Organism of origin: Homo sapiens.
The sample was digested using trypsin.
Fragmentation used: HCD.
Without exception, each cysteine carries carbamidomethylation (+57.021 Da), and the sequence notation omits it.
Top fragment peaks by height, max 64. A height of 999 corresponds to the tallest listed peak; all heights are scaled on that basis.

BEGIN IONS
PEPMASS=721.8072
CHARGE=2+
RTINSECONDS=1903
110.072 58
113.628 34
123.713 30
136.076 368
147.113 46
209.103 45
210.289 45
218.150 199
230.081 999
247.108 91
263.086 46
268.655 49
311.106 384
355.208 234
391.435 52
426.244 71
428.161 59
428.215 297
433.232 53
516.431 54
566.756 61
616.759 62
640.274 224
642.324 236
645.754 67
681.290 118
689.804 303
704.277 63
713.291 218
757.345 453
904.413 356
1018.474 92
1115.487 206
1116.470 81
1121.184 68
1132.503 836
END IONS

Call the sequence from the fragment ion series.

Precursor m/z 721.8072, charge 2+, neutral mass 1441.600 Da.

The y series is read from the C-terminus and starts from water plus a proton (19.018):
y1 147.113: +128.095 = K
y2 218.150: +71.037 = A
y3 355.208: +137.058 = H
y4 426.244: +71.036 = A
y6 642.324: +216.080 = a gap consistent with D + T, or E + S
y7 757.345: +115.021 = D
y8 904.413: +147.068 = F
y9 1018.474: +114.061 = N
y10 1132.503: +114.029 = N
Beyond the last y ion, up to the whole peptide (MH+): 310.10 = a gap consistent with M(+15.99) + Y

These singly charged ions give only part of the sequence: (310.10 Da)NNFD(216.080 Da)AHAK.

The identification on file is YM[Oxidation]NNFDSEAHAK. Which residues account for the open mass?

YM[Oxidation] weighs 310.099, for the gap of 310.10.
SE weighs 216.075, for the gap of 216.080.
Calculated mass 1441.593 Da; observed 1441.600 Da.

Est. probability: 0.99
Assignments:
mz,ion
1132.50,y10+
757.35,y7+
311.11,b2+
136.08,imm(Y)
904.41,y8+
689.80,prec-CH4SO++
642.32,y6+
355.21,y3+
640.27,y11++
713.29,prec-NH3++
1115.49,y10-NH3+
218.15,y2+
1018.47,y9+
247.11,b2-CH4SO+
426.24,y4+
566.76,y10++
110.07,imm(H)
147.11,y1+
209.10,int(AH)